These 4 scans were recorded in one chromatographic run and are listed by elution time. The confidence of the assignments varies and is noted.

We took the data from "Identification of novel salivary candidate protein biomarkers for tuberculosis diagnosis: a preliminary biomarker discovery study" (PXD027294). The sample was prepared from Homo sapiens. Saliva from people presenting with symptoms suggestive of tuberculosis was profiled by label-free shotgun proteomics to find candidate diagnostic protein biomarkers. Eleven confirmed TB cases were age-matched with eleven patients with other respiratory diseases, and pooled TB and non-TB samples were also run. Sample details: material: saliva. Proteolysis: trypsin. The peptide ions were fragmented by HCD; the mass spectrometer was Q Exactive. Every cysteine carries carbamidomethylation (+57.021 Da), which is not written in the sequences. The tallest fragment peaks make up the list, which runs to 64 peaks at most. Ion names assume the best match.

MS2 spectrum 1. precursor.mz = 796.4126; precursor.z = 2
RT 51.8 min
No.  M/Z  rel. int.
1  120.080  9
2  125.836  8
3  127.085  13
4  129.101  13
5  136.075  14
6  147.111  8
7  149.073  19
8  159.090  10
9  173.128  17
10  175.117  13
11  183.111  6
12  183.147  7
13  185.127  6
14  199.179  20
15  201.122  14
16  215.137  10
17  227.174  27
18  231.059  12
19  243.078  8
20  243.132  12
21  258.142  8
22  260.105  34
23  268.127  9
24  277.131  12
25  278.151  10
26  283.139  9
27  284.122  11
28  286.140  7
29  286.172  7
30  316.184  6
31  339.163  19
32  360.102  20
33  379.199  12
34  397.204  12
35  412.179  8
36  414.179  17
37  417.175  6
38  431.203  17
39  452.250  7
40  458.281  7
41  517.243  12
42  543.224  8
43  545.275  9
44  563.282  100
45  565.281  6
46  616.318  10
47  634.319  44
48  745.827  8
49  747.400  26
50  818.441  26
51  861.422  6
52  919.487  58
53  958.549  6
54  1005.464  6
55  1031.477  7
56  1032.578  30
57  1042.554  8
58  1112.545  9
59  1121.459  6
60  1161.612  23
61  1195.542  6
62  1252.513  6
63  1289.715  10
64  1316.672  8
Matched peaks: 147.111 is y1 +K; 278.151 is y2 +M; 379.199 is y3 +T; 563.282 is y5 +PS; 634.319 is y6 +A; 747.400 is y7 +L; 818.441 is y8 +A; 919.487 is y9 +T; 1032.578 is y10 +I; 1161.612 is y11 +E; 260.105 is b2 +MQ; 431.203 is b3 +K[Carbamyl]; 129.101 is y1-H2O; 545.275 is y5-H2O; 243.078 is b2-NH3; 414.179 is b3-NH3; 543.224 is b4-NH3; 185.127 is AL internal; 215.137 is IT internal; 243.132 is EI internal; 268.127 is PST-H2O internal; 286.140 is PST internal; 286.172 is ITA internal; 417.175 is PSTM internal
Candidate: MQK[Carbamyl]EITALAPSTMK (prob. 0.90)

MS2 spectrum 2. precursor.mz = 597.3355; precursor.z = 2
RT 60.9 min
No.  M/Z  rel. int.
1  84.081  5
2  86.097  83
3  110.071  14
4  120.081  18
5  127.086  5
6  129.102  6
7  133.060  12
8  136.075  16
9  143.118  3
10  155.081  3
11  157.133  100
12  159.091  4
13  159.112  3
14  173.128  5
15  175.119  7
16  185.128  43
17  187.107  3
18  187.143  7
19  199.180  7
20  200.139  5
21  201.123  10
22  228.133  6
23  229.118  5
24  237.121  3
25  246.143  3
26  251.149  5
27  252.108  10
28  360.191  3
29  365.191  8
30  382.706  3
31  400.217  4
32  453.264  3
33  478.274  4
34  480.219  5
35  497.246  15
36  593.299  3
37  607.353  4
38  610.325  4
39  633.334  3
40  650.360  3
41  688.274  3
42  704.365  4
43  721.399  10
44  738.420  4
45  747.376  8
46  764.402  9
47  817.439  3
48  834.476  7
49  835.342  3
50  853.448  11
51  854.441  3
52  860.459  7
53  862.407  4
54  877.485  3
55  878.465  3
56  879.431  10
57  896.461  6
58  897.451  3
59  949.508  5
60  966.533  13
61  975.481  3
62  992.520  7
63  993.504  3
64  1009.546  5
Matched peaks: nothing assigned
Candidate: no peptide assigned

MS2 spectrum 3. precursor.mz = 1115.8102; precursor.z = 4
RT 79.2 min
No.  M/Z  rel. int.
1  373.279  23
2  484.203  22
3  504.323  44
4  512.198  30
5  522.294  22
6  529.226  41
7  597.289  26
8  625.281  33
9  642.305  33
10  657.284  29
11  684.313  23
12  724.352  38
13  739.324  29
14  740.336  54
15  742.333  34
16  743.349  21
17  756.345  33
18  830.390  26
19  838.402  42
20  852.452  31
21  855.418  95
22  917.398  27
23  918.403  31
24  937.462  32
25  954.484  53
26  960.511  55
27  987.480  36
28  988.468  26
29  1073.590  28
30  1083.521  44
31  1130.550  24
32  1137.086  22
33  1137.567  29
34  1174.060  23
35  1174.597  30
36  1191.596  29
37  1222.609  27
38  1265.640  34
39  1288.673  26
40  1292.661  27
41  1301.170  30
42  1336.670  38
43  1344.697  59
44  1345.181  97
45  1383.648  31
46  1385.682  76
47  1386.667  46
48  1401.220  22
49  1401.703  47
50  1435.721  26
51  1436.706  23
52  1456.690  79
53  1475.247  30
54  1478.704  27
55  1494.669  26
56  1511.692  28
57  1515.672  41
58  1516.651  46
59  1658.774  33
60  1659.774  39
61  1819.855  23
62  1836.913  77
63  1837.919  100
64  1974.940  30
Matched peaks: 373.279 is y3 +LIK; 504.323 is y4 +M; 960.511 is y8; 1073.590 is y9 +L; 1288.673 is y11 +NT; 1836.913 is y16; 987.480 is y17++ +H; 1137.086 is y20++ +SIV; 1222.609 is y21++ +K[Carbamyl]; 1345.181 is y24++ +SAS; 1401.703 is y25++ +I; 1475.247 is y26++ +F; 529.226 is b5; 642.305 is b6 +I; 756.345 is b7 +N; 855.418 is b8 +V; 954.484 is b9 +V; 1083.521 is b10 +E; 1383.648 is b13 +GNE; 1511.692 is b14 +Q; 1658.774 is b15 +F; 1819.855 is y16-NH3; 1292.661 is y23-H2O++; 1336.670 is y24-NH3++; 512.198 is b5-NH3; 625.281 is b6-NH3; 739.324 is b7-NH3; 838.402 is b8-NH3; 937.462 is b9-NH3; 1494.669 is b14-NH3; 1659.774 is b15 13C; 1837.919 is y16 13C
Candidate: LGEDNINVVEGNEQFISASK[Carbamyl]SIVHPSYNSNTLNNDIMLIK (prob. 0.40)

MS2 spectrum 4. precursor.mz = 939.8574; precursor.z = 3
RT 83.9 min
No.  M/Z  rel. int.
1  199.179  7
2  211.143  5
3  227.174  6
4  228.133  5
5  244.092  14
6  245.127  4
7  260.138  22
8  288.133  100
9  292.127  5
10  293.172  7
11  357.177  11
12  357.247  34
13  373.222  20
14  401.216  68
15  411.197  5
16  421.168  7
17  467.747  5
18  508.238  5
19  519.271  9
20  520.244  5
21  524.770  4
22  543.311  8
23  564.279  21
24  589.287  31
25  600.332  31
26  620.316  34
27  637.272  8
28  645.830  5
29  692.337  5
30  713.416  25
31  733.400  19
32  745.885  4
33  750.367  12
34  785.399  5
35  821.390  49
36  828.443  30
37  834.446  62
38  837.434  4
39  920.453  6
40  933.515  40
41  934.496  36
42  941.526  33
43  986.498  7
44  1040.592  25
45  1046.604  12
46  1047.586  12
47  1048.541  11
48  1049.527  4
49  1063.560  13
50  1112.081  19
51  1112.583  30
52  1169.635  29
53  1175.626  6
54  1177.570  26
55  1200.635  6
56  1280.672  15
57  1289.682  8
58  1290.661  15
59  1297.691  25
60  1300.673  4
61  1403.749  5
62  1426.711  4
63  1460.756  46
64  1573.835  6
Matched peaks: nothing assigned
Candidate: no confident match